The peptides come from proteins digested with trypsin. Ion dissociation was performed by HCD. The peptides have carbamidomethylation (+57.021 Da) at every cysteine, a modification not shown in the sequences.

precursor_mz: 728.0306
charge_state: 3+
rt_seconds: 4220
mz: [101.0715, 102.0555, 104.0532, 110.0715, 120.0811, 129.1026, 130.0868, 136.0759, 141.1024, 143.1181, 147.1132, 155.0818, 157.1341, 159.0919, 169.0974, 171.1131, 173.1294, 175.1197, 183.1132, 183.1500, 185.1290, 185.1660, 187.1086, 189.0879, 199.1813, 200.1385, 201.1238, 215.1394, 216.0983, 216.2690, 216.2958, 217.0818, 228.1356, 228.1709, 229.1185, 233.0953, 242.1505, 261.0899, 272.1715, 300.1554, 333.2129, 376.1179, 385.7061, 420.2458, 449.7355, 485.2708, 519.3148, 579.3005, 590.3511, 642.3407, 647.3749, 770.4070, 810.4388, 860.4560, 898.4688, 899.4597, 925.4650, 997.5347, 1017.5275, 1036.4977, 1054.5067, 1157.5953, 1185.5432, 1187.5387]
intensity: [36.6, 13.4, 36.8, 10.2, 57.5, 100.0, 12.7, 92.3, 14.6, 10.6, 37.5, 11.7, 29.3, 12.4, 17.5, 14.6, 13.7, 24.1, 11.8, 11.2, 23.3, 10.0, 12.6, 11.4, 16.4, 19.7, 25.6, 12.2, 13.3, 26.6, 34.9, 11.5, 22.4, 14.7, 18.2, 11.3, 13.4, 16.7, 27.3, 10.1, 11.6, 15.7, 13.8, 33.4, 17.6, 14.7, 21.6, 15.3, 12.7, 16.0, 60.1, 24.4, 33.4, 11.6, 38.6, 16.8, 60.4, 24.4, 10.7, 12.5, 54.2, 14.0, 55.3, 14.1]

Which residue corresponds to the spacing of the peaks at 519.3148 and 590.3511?
The match is alanine (A): gap 71.0363, residue mass 71.0371.

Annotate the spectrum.
y1 +K 147.1132, y3 +SV 333.2129, y4 +S 420.2458, y5 +V 519.3148, y6 +A 590.3511, y7 +G 647.3749, y8 +Y 810.4388, y9 +D 925.4650, y10 +E 1054.5067, y11 +M 1185.5432, b2 +VK 228.1709, b6 642.3407, b7 +Q 770.4070, b7 2+ 385.7061, b8 +Q 898.4688, b8 2+ 449.7355, b9 +V 997.5347, y1-H2O 129.1026, y1-NH3 130.0868, y10-H2O 1036.4977, int AV-CO 143.1181, int VS-H2O 169.0974, int AV 171.1131, int VS 187.1086, int QV-CO 200.1385, int DL-CO 201.1238, int QV 228.1356, int DL 229.1185, int ME-CO 233.0953, int LQ 242.1505, int ME 261.0899, int MED 376.1179, immonium Q 101.0715, immonium E 102.0555, immonium M 104.0532, immonium Y 136.0759

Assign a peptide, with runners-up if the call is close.
VKEGDLQQVMEDYGAVSSVK [0.99]